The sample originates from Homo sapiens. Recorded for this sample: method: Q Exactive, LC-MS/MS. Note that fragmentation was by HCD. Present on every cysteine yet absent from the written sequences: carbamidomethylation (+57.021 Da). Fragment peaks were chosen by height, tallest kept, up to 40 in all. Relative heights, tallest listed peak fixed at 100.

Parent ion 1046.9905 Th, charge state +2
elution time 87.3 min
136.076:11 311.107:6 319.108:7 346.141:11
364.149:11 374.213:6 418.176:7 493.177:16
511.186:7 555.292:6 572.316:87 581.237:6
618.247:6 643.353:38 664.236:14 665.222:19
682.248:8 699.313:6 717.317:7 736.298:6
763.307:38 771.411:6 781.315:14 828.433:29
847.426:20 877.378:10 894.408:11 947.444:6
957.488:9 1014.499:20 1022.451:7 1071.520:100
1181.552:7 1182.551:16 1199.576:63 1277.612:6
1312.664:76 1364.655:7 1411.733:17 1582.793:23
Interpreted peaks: y11 (1071.520); y5 (572.316); y13 (1312.664); y12 (1199.576); b7-H2O (763.307); y6 (643.353); y8 (828.433); y16 (1582.793); y10 (1014.499); b6-NH3 (665.222); y14 (1411.733); b4-H2O (493.177); y12-NH3 (1182.551); b6-H2O (664.236); b7 (781.315); b3 (364.149); b8 (894.408); b3-H2O (346.141); Imm-Y (136.076); b8-NH3 (877.378); b6 (682.248); b4 (511.186); b7-CH4SO (717.317); internal M(ox)GN (319.108); internal M(ox)GNV (418.176); internal YM(ox) (311.107); y3 (374.213); y5-NH3 (555.292); y7 (771.411)
Call: EAYM(ox)GNVLQGGEGQAPTRQA - 0.99
Molecular formula: C86H137N27O32S
Error: +1.0 ppm
Backbone bonds with an ion: 12 of 19
Measured neutral mass: 2091.966 Da